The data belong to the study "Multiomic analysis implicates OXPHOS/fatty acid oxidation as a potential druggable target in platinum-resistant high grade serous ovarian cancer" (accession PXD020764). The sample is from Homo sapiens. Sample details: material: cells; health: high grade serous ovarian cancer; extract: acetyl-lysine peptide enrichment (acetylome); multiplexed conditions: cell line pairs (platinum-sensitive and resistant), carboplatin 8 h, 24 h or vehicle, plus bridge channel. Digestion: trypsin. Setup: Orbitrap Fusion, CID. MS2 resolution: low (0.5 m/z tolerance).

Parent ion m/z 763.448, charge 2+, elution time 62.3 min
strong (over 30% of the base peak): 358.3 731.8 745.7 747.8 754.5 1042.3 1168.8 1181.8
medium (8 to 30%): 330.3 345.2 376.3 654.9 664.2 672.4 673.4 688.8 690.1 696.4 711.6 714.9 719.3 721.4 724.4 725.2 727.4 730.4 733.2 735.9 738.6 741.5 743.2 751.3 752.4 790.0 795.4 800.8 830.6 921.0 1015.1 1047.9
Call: (tmt)-QPLQVTK(ac)DLGR (90%)
Modifications: a TMT 6/10/11-plex tag on the N-terminus and acetylation on K7
Formula: C64[13C]4H117N18[15N]O20
Matched intensity: 40%
Backbone bonds with an ion: 4 of 10
From protein: Microspherule protein 1 (MCRS1, Q96EZ8)
Protein's organism: Homo sapiens
Neutral mass: 1524.881 Da
Order not shown by the fragments: P2-Q4, T6-D8, L9-R11
Ion assignments:
- 330.3: a(1)
- 345.2: y(3)
- 358.3: b(1)
- 696.4: b(4)
- 731.8: y(6)
- 754.5: precursor-H2O²⁺
- 830.6: y(7)
- 1168.8: y(10)
- 1181.8: b(8)